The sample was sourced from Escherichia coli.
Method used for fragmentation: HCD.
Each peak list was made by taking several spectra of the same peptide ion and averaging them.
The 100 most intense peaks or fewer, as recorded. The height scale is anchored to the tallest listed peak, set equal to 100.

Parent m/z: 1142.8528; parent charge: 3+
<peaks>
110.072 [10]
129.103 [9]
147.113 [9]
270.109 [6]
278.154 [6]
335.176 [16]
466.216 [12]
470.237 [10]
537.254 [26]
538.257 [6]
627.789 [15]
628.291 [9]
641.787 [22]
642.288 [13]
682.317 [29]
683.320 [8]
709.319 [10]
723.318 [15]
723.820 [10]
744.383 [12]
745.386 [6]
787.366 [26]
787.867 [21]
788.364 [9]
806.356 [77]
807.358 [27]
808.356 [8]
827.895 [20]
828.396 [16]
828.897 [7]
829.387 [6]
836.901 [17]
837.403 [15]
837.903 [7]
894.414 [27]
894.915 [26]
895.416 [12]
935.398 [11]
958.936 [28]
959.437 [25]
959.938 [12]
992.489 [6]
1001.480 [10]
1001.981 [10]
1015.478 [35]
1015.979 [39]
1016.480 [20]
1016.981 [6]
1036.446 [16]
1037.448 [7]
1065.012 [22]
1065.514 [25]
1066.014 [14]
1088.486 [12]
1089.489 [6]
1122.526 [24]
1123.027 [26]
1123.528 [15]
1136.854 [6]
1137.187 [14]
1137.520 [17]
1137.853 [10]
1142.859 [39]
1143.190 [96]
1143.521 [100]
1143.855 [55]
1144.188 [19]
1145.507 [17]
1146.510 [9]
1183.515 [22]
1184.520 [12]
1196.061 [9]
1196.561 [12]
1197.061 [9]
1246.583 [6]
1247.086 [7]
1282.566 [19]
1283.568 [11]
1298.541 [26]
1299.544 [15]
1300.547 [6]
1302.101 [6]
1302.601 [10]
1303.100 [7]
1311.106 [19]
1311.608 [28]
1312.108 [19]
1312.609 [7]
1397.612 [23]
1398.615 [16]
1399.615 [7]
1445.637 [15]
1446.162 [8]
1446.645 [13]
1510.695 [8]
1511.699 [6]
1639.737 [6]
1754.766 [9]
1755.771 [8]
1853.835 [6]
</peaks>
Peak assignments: 147.113 y1 +K; 278.154 y2 +M; 335.176 y3 +G; 466.216 y4 +M; 537.254 y5 +A; 806.356 y8 +PGD; 935.398 y9 +E; 1036.446 y10 +T; 1183.515 y11 +F; 1298.541 y12 +D; 1397.612 y13 +V; 1510.695 y14 +I; 1639.737 y15 +E; 1754.766 y16 +D; 1853.835 y17 +V; 470.237 b4; 682.317 b6 +PD; 829.387 b7 +F; 1088.486 b9 +C[Carbamidomethyl]V; 1145.507 b10 +G; 1282.566 b11 +H; 641.787 b11^2+; 1445.637 b12 +Y; 723.318 b12^2+; 787.366 b13^2+ +K; 836.901 b14^2+ +V; 894.414 b15^2+ +D; 958.936 b16^2+ +E; 1015.478 b17^2+ +I; 1065.012 b18^2+ +V; 1122.526 b19^2+ +D; 1196.061 b20^2+ +F; 1246.583 b21^2+ +T; 1311.106 b22^2+ +E; 129.103 y1-H2O; 827.895 b14-H2O^2+; 1302.101 b22-H2O^2+; 1136.854 p-H2O^3+; 1137.187 p-NH3^3+; 1142.859 p^3+; 270.109 int PGD; 110.072 imm. H; 538.257 y5 M+1; 642.288 b11^2+ M+1; 683.320 b6 M+1; 723.820 b12^2+ M+1; 787.867 b13^2+ M+1; 788.364 b13^2+ M+2; 807.358 y8 M+1; 808.356 y8 M+2; 828.396 b14-H2O^2+ M+1; 828.897 b14-H2O^2+ M+2; 837.403 b14^2+ M+1; 837.903 b14^2+ M+2; 894.915 b15^2+ M+1; 895.416 b15^2+ M+2; 959.437 b16^2+ M+1; 959.938 b16^2+ M+2; 1015.979 b17^2+ M+1; 1016.480 b17^2+ M+2; 1016.981 b17^2+ M+3; 1037.448 y10 M+1; 1065.514 b18^2+ M+1; 1066.014 b18^2+ M+2; 1089.489 b9 M+1; 1123.027 b19^2+ M+1; 1123.528 b19^2+ M+2; 1137.520 p-NH3^3+ M+1; 1137.853 p-NH3^3+ M+2; 1143.190 p^3+ M+1; 1143.521 p^3+ M+2; 1143.855 p^3+ M+3; 1146.510 b10 M+1; 1184.520 y11 M+1; 1196.561 b20^2+ M+1; 1197.061 b20^2+ M+2; 1247.086 b21^2+ M+1; 1283.568 b11 M+1; 1299.544 y12 M+1; 1300.547 y12 M+2; 1302.601 b22-H2O^2+ M+1; 1303.100 b22-H2O^2+ M+2; 1311.608 b22^2+ M+1; 1312.108 b22^2+ M+2; 1312.609 b22^2+ M+3; 1398.615 y13 M+1; 1399.615 y13 M+2; 1446.645 b12 M+1; 1511.699 y14 M+1; 1755.771 y16 M+1
Potential peptides: {"SPERPDFC[Carbamidomethyl]VGHYKVDEIVDFTEPGDAMGMK": "99%"}
Modifications: carbamidomethylation on C8
Chemical formula: C149H224N38O49S3
Explained intensity: 94%
Cleavages seen: 22 of 29